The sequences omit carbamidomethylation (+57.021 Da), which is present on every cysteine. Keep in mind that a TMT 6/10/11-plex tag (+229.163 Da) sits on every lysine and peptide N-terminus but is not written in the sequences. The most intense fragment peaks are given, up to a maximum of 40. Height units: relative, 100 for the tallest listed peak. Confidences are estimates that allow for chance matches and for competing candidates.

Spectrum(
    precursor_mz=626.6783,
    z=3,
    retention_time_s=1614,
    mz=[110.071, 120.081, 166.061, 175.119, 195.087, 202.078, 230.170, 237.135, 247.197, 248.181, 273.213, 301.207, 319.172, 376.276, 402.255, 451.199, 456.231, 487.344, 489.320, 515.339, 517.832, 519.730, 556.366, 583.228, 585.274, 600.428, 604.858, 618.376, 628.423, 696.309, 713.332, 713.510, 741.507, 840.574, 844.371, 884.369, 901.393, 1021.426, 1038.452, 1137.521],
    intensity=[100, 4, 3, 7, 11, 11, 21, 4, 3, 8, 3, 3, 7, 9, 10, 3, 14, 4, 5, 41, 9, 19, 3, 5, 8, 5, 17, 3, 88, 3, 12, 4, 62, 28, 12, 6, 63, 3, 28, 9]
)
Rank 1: ATLLIVHGMQEHSGR (confidence 99%)
Chemical formula: C78[13C]4H137N24[15N]O23S | Calculated mass: 1877.0144 Da | Bonds covered: 13 of 14 | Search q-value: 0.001 | Precursor neutral mass: 1877.013 Da
Peak identities: 110.071 [H immonium], 175.119 [y1], 195.087 [internal HG], 230.170 [cleaved tag], 237.135 [internal VH], 273.213 [a1], 301.207 [b1], 319.172 [y3], 402.255 [b2], 451.199 [y8(2+)], 456.231 [y4], 487.344 [a3], 489.320 [b7(2+)], 515.339 [b3], 517.832 [b8(2+)], 519.730 [y9(2+)], 585.274 [y5], 600.428 [a4], 628.423 [b4], 696.309 [y6-17], 713.332 [y6], 713.510 [a5], 741.507 [b5], 840.574 [b6], 844.371 [y7], 884.369 [y8-17], 901.393 [y8], 1021.426 [y9-17], 1038.452 [y9], 1137.521 [y10]

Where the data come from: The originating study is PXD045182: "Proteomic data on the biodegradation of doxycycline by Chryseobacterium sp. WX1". The specimen is from Chryseobacterium sp. P567. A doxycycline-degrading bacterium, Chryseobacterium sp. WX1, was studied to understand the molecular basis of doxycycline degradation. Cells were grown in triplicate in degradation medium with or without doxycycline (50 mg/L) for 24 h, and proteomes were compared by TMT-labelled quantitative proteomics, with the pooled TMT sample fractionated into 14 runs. Recorded for this sample: strain: WX1; material: cells; time: 24 h; medium: doxycycline degradation medium. The protein sample was treated with trypsin for digestion. The instrument was Orbitrap Exploris 480, and the fragmentation method was HCD.